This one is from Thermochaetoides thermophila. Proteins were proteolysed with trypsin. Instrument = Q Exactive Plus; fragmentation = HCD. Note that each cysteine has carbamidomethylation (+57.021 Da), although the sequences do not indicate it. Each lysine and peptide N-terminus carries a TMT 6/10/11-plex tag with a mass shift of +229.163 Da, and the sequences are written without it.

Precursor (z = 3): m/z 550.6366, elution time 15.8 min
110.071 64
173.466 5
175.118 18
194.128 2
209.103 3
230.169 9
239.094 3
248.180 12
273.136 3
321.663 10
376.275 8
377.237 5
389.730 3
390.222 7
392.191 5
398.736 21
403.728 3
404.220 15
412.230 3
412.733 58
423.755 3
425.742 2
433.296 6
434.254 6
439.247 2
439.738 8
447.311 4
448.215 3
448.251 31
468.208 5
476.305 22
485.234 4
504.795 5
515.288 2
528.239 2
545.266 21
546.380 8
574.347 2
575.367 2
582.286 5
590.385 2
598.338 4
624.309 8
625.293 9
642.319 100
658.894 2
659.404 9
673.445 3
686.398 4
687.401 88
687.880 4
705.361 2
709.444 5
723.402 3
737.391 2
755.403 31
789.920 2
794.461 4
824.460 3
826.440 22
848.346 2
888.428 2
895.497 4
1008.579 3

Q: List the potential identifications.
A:
- FVPNHALPPASDR | 99%

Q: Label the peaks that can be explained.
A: y6 = 642.319, b4 = 687.401, imm(H) = 110.071, b5(2+) = 412.733, b6(2+) = 448.251, y7 = 755.403, b2 = 476.305, y8 = 826.440, y5 = 545.266, y1 = 175.118, b5-NH3(2+) = 404.220, y6(2+) = 321.663, y6-NH3 = 625.293, intact tag = 230.169, a4 = 659.404, y6-H2O = 624.309, b6-NH3(2+) = 439.738, int(PPASD) = 468.208, b7(2+) = 504.795, b1 = 377.237, b6 = 895.497, y4 = 448.215, b5 = 824.460, y5(2+) = 273.136, int(HA) = 209.103, b5-H2O(2+) = 403.728, b7 = 1008.579, y5-NH3 = 528.239, y7-H2O = 737.391, b6-H2O(2+) = 439.247

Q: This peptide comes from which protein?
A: Ergosterol biosynthetic protein 28 (CTHT_0036250, G0S7B4, Chaetomium thermophilum), residues 49 to 61.